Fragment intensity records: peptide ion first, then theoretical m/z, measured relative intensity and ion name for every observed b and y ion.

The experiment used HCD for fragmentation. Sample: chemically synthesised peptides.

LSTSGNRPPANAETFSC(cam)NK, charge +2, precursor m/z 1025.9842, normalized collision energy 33
261.156:72 y2
421.186:77 y3
508.218:100 y4
716.369:76 b7
1295.634:84 b13

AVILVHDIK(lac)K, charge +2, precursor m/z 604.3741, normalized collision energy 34
147.113:80 y1
171.113:80 b2
284.197:93 b3
347.229:85 y2
356.703:28 y5++
397.281:27 b4
406.237:23 y6++
460.313:31 y3
462.779:27 y7++
496.349:9 b5
519.321:44 y8++
575.340:49 y4
712.399:100 y5
748.435:16 b7
811.467:97 y6
924.551:84 y7
1037.635:55 y8

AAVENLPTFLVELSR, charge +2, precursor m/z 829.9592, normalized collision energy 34
143.081:4 b2
175.119:3 y1
242.150:7 b3
262.151:3 y2
371.193:3 b4
375.235:4 y3
485.235:3 b5
504.278:4 y4
531.303:1 y9++
587.845:1 y10++
598.320:6 b6
603.346:4 y5
716.430:4 y6
863.499:4 y7
964.546:5 y8
1061.599:100 y9
1174.683:9 y10
1288.726:12 y11
1417.769:7 y12
1516.837:1 y13

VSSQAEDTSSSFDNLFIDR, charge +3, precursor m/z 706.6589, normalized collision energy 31
175.119:72 y1
187.108:38 b2
274.140:4 b3
290.146:37 y2
402.198:5 b4
403.230:29 y3
473.235:3 b5
550.298:100 y4
602.278:52 b6
607.296:7 y10++
663.382:30 y5
717.305:11 b7
777.425:24 y6
823.371:1 y14++
892.452:44 y7
905.385:4 b9
992.417:11 b10
1039.521:29 y8
1079.449:1 b11
1126.553:15 y9
1213.585:14 y10
1300.617:3 y11
1341.544:1 b13

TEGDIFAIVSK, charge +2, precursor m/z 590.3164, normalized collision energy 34
147.113:31 y1
231.098:89 b2
234.145:50 y2
288.119:12 b3
333.213:52 y3
389.247:2 y7++
403.146:25 b4
446.297:30 y4
516.230:4 b5
517.334:34 y5
664.403:64 y6
734.336:2 b7
777.487:24 y7
892.514:12 y8
949.535:100 y9
1078.578:11 y10

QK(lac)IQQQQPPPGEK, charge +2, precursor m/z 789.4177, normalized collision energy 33
147.113:4 y1
276.155:1 y2
329.182:17 b2
333.177:3 y3
430.230:20 y4
442.266:9 b3
527.282:37 y5
570.325:3 b4
624.335:100 y6
625.330:22 y11++
698.383:2 b5
752.394:2 y7
826.442:2 b6
880.452:4 y8
954.500:1 b7
1008.511:7 y9
1136.569:8 y10
1249.654:12 y11